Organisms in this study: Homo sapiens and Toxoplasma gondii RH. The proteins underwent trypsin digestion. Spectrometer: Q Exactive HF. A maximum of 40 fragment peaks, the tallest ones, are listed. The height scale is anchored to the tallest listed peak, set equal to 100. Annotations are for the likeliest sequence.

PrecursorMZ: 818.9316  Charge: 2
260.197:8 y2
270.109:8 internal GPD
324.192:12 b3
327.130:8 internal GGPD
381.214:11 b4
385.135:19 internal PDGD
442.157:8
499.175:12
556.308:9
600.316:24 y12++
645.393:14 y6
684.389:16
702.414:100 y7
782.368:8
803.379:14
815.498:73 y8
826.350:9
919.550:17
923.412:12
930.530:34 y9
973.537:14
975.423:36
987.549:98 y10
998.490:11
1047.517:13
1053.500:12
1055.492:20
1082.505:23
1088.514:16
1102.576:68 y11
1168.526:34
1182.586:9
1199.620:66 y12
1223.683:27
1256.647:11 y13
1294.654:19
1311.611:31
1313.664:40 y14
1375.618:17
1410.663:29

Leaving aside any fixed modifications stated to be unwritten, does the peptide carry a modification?
Yep: cyclisation to pyroglutamate on the N-terminus.

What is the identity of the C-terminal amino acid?
Lysine, symbol K.

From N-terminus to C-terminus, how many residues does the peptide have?
Peptide length = 17 residues.

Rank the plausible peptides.
[Gln->pyro-Glu]-QLVGGPDGDLGSNALLK [99%]

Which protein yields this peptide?
Glutamate/leucine/phenylalanine/valine dehydrogenase family protein (TGVEG_249390, A0A125YQU5, Toxoplasma gondii), residues 857 to 873 (other genes whose proteins hold it: 1).

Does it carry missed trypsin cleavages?
Count: 0.